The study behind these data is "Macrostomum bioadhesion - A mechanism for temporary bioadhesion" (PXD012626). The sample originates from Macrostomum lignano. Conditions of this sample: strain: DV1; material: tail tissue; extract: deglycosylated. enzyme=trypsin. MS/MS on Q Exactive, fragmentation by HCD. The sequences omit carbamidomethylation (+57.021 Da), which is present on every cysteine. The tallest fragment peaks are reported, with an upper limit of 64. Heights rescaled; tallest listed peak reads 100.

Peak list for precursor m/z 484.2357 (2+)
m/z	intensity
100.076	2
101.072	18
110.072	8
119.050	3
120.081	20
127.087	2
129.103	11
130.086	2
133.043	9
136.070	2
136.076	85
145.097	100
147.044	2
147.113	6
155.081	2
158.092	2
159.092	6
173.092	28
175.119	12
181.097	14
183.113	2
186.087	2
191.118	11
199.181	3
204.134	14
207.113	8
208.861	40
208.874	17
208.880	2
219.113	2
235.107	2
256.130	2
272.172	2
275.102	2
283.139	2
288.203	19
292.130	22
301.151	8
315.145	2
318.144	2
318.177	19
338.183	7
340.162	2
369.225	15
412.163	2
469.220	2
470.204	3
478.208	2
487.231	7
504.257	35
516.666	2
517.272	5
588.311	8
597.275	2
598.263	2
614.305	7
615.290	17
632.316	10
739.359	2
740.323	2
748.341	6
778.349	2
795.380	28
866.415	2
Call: TAYQWNGK [almost certain, 99%]
Mods: none | Formula: C44H62N12O13 | Share of listed intensity explained: 64% | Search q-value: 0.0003 | Precursor neutral mass: 966.457 Da
Identified fragments: 101.072 imm. Q | 129.103 y1-18 | 130.086 y1-17 | 136.076 imm. Y | 145.097 a2 | 147.113 y1 | 155.081 b2-18 | 159.092 imm. W | 173.092 b2 | 204.134 y2 | 207.113 int AY-28 | 235.107 int AY | 292.130 int YQ | 301.151 y3-17 | 315.145 int QW | 318.144 b3-18 | 318.177 y3 | 478.208 int YQW | 487.231 y4-17 | 504.257 y4 | 615.290 y5-17 | 632.316 y5 | 778.349 y6-17 | 795.380 y6 | 866.415 y7